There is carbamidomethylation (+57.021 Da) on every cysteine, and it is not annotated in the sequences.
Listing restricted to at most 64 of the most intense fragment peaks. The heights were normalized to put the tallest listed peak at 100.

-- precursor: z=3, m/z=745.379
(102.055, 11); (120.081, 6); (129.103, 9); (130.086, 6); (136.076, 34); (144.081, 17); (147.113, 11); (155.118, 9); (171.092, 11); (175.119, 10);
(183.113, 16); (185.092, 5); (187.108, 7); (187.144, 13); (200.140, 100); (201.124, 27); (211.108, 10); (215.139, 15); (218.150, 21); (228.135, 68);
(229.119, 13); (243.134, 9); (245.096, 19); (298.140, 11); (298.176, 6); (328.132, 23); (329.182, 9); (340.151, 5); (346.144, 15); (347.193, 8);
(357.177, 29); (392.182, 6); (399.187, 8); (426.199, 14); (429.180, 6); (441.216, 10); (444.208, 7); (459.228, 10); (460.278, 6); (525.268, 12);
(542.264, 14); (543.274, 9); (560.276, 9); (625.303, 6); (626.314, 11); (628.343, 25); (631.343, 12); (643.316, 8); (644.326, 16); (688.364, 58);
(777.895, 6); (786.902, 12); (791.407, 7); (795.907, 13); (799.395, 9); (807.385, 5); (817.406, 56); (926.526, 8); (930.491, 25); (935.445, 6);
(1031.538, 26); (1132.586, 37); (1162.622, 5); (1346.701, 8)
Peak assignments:
m/z 147.113: y1
m/z 218.150: y2
m/z 347.193: y3
m/z 460.278: y4
m/z 631.343: y6
m/z 688.364: y7
m/z 817.406: y8
m/z 930.491: y9
m/z 1031.538: y10
m/z 1132.586: y11
m/z 795.907: y15 2+
m/z 228.135: b2
m/z 357.177: b3
m/z 444.208: b4
m/z 543.274: b5
m/z 644.326: b6
m/z 129.103: y1-H2O
m/z 130.086: y1-NH3
m/z 201.124: y2-NH3
m/z 799.395: y8-H2O
m/z 786.902: y15-H2O 2+
m/z 211.108: b2-NH3
m/z 340.151: b3-NH3
m/z 426.199: b4-H2O
m/z 525.268: b5-H2O
m/z 626.314: b6-H2O
m/z 200.140: a2
m/z 329.182: a3
m/z 187.108: int. SV
m/z 187.144: int. TL-CO
m/z 215.139: int. TL
m/z 243.134: int. LE
m/z 245.096: int. PM[+15.9949]
m/z 298.176: int. VTP
m/z 328.132: int. TPM[+15.9949]-H2O
m/z 346.144: int. TPM[+15.9949]
m/z 459.228: int. PM[+15.9949]TL
m/z 560.276: int. PM[+15.9949]TLT
m/z 102.055: immonium E
Best match: NLESVTPM[+15.9949]TLTTLEGGNLEAK, 0.99
Modifications: oxidation on M8
Molecular formula: C94H160N24O36S
Calculated monoisotopic mass: 2233.1148 Da
Cleavages seen: 15 of 20
Source protein: Lipocalin-1 (LCN1, P31025)
Precursor neutral mass: 2233.115 Da
Residues whose order the peaks leave open: N1-L2, P7-L10, G16-N17

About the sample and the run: The sample was prepared from Homo sapiens. Spectra were acquired by HCD fragmentation.